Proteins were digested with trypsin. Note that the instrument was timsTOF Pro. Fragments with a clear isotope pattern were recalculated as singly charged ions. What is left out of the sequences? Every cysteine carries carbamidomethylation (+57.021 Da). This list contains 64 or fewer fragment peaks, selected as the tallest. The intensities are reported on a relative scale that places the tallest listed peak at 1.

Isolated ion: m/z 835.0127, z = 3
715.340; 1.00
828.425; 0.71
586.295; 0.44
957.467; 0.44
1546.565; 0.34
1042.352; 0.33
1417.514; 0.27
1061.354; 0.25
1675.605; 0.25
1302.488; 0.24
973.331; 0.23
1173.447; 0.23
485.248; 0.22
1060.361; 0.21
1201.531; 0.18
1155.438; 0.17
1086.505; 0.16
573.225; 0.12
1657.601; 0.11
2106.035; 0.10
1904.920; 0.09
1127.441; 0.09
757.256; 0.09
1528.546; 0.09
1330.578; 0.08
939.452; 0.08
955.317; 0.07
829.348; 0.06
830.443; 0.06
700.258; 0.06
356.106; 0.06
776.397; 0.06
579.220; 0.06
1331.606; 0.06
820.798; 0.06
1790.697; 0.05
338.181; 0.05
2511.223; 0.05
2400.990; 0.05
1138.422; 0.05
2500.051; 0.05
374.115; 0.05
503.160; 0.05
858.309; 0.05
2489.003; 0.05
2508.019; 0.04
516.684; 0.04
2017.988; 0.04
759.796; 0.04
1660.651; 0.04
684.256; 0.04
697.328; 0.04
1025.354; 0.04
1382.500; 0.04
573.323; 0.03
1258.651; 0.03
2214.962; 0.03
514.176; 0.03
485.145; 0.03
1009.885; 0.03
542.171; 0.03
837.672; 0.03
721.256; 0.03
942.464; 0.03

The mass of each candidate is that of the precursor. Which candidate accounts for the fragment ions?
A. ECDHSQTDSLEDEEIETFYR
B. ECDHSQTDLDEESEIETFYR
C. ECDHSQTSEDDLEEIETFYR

Option A, ECDHSQTDSLEDEEIETFYR.

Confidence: 99%
Identified fragments:
| m/z | ion |
|---|---|
| 715.340 | y5 |
| 828.425 | y6 |
| 586.295 | y4 |
| 957.467 | y7 |
| 1546.565 | b13 |
| 1042.352 | b9-H2O |
| 1417.514 | b12 |
| 1675.605 | b14 |
| 1302.488 | b11 |
| 973.331 | b8 |
| 1173.447 | b10 |
| 485.248 | y3 |
| 1060.361 | b9 |
| 1201.531 | y9 |
| 1155.438 | b10-H2O |
| 1086.505 | y8 |
| 1657.601 | b14-H2O |
| 757.256 | b6 |
| 1528.546 | b13-H2O |
| 1330.578 | y10 |
| 939.452 | y7-H2O |
| 955.317 | b8-H2O |
| 700.258 | b12-H2O^2 |
| 338.181 | y2 |
| 503.160 | EDEE internal |
| 858.309 | b7 |
| 697.328 | y5-H2O |
| 1009.885 | b17^2 |
| 542.171 | b4 |